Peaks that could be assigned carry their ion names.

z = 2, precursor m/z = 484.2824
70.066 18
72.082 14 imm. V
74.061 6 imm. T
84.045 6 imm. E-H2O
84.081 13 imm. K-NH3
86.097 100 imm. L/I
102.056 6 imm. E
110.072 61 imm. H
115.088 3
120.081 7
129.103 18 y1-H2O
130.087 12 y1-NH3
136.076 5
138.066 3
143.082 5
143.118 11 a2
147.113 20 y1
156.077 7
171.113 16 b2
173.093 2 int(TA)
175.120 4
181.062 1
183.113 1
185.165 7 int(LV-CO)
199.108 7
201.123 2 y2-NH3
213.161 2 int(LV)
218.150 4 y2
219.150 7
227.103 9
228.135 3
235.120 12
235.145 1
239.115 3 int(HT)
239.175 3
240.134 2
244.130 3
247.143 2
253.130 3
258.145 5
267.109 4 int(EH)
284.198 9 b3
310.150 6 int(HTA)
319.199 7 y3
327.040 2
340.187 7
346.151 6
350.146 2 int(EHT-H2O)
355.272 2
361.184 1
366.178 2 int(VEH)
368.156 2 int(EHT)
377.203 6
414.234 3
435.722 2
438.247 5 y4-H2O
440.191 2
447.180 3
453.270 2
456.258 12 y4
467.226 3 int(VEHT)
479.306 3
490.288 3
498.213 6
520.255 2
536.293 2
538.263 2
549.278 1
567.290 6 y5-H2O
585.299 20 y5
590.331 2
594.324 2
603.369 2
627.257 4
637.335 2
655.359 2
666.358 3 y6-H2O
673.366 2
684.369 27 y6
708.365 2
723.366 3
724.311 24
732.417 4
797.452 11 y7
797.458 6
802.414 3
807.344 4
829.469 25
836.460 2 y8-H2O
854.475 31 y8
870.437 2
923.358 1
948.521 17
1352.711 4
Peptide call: LGLVEHTAK 99%
Modified residues: none | Elemental formula: C43H74N12O13 | Calculated monoisotopic mass: 966.5498 Da | Mass error: +0.4 ppm | Bond coverage: 8 of 8 | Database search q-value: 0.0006 | Species: Sordaria macrospora

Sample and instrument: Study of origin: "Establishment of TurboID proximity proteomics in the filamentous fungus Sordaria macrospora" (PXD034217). Source organism: Sordaria macrospora. The sample: material: mycelium; medium: Sordaria Westergaard's medium with 50 nM biotin and 40 mg/L arginine; time: 4 days growth; treatment: biotin boost 10 µM, 30 min; extract: biotin affinity purification (Strep-Tactin). The peptides come from proteins digested with trypsin. Mass spectrometer used: Q Exactive HF. Fragment peaks have been charge-reduced to 1+ wherever their charge could be determined.